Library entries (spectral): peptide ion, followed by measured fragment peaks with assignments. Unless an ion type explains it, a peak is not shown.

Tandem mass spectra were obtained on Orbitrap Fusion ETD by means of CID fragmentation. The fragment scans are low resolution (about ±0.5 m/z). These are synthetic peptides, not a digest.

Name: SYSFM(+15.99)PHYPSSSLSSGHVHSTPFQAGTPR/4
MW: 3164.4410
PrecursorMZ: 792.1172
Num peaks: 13
430.33 4 y4
437.47 10 y8^2
632.38 3 b5
759.26 12 y7-NH3 or b21-H2O^3
833.73 18 y16^2
845.80 23 y24^3
873.55 9 y8
874.53 4 y8 isotope
913.13 10 b25^3
943.79 17 y26^3
972.89 100 y27^3
974.42 4 y9
1147.37 13 b21^2
Match confidence: near certain